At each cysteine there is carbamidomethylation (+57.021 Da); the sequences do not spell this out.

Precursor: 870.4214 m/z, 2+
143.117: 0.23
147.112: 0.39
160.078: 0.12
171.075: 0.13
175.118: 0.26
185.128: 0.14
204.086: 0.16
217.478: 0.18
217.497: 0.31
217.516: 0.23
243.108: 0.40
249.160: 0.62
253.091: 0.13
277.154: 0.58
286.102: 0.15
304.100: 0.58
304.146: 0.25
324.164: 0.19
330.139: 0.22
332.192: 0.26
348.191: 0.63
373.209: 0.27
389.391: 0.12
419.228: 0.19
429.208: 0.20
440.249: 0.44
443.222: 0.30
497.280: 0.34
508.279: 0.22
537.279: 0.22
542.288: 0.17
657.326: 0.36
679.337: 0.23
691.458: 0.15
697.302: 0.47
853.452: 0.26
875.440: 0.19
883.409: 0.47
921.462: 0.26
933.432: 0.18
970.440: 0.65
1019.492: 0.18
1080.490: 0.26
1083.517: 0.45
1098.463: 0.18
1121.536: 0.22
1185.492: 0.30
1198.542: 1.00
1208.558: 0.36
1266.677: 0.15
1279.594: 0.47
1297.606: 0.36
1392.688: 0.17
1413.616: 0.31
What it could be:
1. ISNQVDLSSVCAQYR (99%)
Precursor mass error: -1.5 ppm
Backbone bonds with an ion: 8 of 14
Protein's organism: Bos taurus
Neutral mass: 1738.828 Da
Marked peaks: 175.118: y1; 537.279: y4; 697.302: y5; 883.409: y7; 970.440: y8; 1083.517: y9; 1198.542: y10; 1297.606: y11; 443.222: b4; 542.288: b5; 657.326: b6; 1279.594: y11-H2O; 330.139: internal SNQ; 429.208: internal SNQV

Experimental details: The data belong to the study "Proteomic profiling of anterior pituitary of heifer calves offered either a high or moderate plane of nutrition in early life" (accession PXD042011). The specimen is from Bos taurus. Conditions of this sample: material: anterior pituitary; time: 21 weeks of age. The protein sample was treated with trypsin for digestion. Note that the data were acquired on Q Exactive HF with HCD fragmentation.